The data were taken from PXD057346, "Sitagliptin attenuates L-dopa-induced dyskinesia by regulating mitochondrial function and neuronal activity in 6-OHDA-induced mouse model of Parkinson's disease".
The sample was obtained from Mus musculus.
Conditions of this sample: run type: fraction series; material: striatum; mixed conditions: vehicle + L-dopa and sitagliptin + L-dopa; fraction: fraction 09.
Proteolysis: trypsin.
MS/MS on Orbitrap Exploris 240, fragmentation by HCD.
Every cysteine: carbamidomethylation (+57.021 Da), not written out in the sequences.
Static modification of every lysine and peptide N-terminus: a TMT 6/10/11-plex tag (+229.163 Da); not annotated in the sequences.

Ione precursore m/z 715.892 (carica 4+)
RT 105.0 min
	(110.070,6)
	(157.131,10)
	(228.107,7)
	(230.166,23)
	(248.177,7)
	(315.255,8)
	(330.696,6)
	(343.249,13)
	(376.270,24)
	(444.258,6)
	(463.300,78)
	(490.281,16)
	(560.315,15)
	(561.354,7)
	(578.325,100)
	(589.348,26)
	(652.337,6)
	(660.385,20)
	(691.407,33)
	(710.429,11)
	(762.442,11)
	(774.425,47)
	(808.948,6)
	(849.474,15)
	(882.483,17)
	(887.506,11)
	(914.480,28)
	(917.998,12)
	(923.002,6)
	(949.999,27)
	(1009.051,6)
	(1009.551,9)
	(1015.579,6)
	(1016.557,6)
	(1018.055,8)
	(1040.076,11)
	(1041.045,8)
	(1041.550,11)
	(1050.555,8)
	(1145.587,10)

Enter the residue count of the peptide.
22 residues.

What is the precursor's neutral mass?
(m/z − 1.00728) × 4 = 2859.539 Da.

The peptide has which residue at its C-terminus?
The residue is lysine (K).

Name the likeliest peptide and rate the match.
#1 IM(+15.99)VANIEEVLQRGEALSALDSK, 99%

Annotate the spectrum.
y1 at 376.27 | y2 at 463.30 | y3 at 578.33 | y4 at 691.41 | y5 at 762.44 | y6 at 849.47 | y13^2+ at 808.95 | y15^2+ at 923.00 | b1 at 343.25 | b2 at 490.28 | b3 at 589.35 | b4 at 660.39 | b5 at 774.43 | b6 at 887.51 | b7 at 1016.56 | b8 at 1145.59 | b14^2+ at 914.48 | b15^2+ at 950.00 | y3-18 at 560.32 | y8-18 at 1015.58 | b5-64 at 710.43 | b17-18^2+ at 1041.05 | b17-17^2+ at 1041.55 | a1 at 315.26 | a3 at 561.35 | intact tag at 230.17

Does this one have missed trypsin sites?
The chain stayed uncut after R12, which makes 1.